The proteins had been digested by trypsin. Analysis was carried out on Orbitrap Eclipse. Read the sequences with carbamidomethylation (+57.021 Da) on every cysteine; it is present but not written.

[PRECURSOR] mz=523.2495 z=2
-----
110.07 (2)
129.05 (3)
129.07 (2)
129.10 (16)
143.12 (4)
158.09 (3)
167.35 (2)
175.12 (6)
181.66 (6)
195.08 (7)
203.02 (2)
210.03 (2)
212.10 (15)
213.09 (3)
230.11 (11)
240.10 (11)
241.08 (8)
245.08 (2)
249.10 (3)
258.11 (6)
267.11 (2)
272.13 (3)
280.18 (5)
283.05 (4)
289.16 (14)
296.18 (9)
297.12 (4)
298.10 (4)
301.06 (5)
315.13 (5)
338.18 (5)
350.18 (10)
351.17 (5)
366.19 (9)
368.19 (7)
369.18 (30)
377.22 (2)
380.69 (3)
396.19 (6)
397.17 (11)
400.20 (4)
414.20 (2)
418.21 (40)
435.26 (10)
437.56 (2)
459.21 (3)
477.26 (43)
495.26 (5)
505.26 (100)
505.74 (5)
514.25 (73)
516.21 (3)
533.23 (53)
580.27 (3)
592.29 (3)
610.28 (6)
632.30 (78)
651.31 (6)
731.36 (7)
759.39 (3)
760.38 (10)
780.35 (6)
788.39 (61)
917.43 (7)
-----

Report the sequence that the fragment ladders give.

The precursor's neutral mass is 1044.484 Da, given m/z 523.2495 and charge 2+.

y ladder from the C-terminus, baseline water + proton = 19.018:
y1 175.12: +156.10 = R
y ion 289.16: +114.04 = perhaps N, or G + G
y ion 418.21: +129.05 = E
y ion 533.23: +115.02 = D
y ion 632.30: +99.07 = V
y ion 731.36: +99.06 = V
y ion 788.39: +57.03 = G
y ion 917.43: +129.04 = E
Remainder from the last y ion to MH+: 128.06 = Q

b ladder, starting at 1.007 for a proton, read from the N-terminus:
b2 258.11: +257.10 = possibly A + W, or C(+57.02) + P, or E + Q
b3 315.13: +57.02 = G
b4 414.20: +99.07 = V

Reading, N- to C-terminus: QEGVVDE<114.04>R (unresolved stretches are given as masses).

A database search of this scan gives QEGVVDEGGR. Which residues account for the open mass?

114.04 Da is GG, whose residues add up to 114.043.
Calculated mass 1044.484 Da; observed 1044.484 Da.

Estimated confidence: 99%
Peak labels: 175.12 is y1 | 289.16 is y3 | 418.21 is y4 | 533.23 is y5 | 632.30 is y6 | 731.36 is y7 | 366.19 is y7²⁺ | 788.39 is y8 | 917.43 is y9 | 258.11 is b2 | 315.13 is b3 | 414.20 is b4 | 158.09 is y1-NH3 | 272.13 is y3-NH3 | 400.20 is y4-H2O | 516.21 is y5-NH3 | 240.10 is b2-H2O | 241.08 is b2-NH3 | 297.12 is b3-H2O | 298.10 is b3-NH3 | 396.19 is b4-H2O | 397.17 is b4-NH3 | 495.26 is b5-H2O | 610.28 is b6-H2O | 230.11 is a2 | 514.25 is precursor-H2O²⁺ | 245.08 is int. DE